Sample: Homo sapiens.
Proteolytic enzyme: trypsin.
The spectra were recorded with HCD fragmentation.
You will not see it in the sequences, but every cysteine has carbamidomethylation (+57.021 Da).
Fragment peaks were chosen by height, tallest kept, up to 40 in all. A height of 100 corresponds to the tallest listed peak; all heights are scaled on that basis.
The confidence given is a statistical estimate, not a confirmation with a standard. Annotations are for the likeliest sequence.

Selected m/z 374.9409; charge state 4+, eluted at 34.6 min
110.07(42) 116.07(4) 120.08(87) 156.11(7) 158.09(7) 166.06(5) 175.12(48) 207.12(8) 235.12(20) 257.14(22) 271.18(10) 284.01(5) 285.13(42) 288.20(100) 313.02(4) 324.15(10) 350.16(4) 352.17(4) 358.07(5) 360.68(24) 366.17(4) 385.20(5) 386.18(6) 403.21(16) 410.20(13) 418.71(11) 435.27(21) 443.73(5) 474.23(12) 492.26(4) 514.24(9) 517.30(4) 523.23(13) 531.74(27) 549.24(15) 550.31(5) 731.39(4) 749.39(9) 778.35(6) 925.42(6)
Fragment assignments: 175.12: y1 +R, 288.20: y2 +L, 435.27: y3 +F, 749.39: y6 +AQD, 443.73: y7++ +H, 492.26: y8++ +P, 285.13: b2 +HF, 386.18: b3 +T, 514.24: b4 +Q, 410.20: b7++ +PHA, 474.23: b8++ +Q, 531.74: b9++ +D, 158.09: y1-NH3, 271.18: y2-NH3, 731.39: y6-H2O, 366.17: b6-NH3++, 523.23: b9-NH3++, 257.14: a2, 207.12: int. PH-CO, 235.12: int. PH, 549.24: int. PHAQD, 110.07: immonium H, 120.08: immonium F
Leading candidate: HFTQPHAQDFLR - 99%
Modified residues: none
Elemental formula: C68H97N21O18
Precursor mass error: +1.6 ppm
Explained intensity: 81%
Bond coverage: 10 of 11
Precursor neutral mass: 1495.734 Da